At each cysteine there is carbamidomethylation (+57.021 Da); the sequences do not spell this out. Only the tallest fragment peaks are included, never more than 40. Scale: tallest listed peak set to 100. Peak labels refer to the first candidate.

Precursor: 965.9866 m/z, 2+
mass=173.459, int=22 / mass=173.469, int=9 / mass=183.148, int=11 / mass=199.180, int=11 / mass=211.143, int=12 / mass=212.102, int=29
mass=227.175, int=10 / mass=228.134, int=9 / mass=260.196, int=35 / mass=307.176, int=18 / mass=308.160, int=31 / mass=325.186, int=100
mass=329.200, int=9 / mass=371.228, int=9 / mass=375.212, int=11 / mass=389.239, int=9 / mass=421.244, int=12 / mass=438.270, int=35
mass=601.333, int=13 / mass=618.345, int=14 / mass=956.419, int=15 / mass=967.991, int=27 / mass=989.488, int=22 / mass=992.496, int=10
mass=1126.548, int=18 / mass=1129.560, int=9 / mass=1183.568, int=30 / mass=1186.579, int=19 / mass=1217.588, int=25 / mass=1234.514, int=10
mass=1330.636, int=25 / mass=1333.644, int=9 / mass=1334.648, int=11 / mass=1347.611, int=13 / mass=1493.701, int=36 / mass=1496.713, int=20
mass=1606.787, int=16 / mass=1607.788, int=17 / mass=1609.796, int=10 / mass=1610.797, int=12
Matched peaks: 183.148 [int(PI-CO)], 199.180 [int(II-CO)], 211.143 [int(PI)], 212.102 [b2+], 227.175 [int(II)], 260.196 [y2+], 307.176 [b3-H2O+], 308.160 [b3-NH3+], 325.186 [b3+], 371.228 [y3-H2O+], 389.239 [y3+], 421.244 [b4-NH3+], 438.270 [b4+], 601.333 [b5+], 618.345 [y6+], 989.488 [y10+], 1126.548 [y11+], 1183.568 [y12+], 1330.636 [y13+], 1493.701 [y14+], 1606.787 [y15+], 1607.788 [y15+ isotope]
Candidates, best first:
  NPIIYFGHGAQDASAELK 99%
Modifications: none; Formula: C87H131N23O27; Calculated monoisotopic mass: 1929.9585 Da; Precursor mass error: +0.1 ppm; Share of listed intensity explained: 67%; Cleavages seen: 10 of 17; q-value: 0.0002; Neutral mass: 1929.959 Da; Residues whose order the peaks leave open: N1-P2, G9-D12, A13-A15, L17-K18

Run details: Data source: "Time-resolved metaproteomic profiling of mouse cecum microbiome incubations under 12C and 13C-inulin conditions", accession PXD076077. Digestion of the proteins employed trypsin. The measurements used Orbitrap Fusion as the mass spectrometer and HCD for fragmentation.